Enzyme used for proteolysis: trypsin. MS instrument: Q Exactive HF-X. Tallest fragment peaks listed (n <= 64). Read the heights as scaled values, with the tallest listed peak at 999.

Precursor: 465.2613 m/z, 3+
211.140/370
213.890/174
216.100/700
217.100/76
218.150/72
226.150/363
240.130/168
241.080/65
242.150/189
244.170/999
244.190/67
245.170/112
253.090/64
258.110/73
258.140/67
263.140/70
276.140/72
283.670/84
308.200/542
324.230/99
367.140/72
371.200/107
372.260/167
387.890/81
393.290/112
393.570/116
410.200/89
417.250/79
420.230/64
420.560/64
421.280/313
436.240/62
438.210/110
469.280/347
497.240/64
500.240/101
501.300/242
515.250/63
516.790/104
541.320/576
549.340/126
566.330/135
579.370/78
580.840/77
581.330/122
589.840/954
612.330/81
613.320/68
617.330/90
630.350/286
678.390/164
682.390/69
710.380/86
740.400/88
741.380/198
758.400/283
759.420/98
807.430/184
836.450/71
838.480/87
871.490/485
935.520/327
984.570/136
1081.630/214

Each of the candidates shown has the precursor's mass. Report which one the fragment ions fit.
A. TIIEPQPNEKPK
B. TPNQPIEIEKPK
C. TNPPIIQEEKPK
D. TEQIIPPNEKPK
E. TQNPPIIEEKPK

Selected: C, TNPPIIQEEKPK.

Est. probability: 99%
Labelled peaks:
- y_2, 244.170
- y_3, 372.260
- y_4, 501.300
- y_5, 630.350
- y_6, 758.400
- y_7, 871.490
- y_7^2, 436.240
- y_8, 984.570
- y_9, 1081.630
- y_9^2, 541.320
- y_10^2, 589.840
- b_2, 216.100
- b_4, 410.200
- y_4-H2O^2, 242.150
- y_5-H2O, 612.330
- y_5-NH3, 613.320
- y_6-H2O, 740.400
- y_6-NH3, 741.380
- y_10-H2O^2, 580.840
- y_10-NH3^2, 581.330
- internal-QE, 258.110
- internal-PII, 324.230
- internal-PPII, 421.280
- internal-PPIIQ, 549.340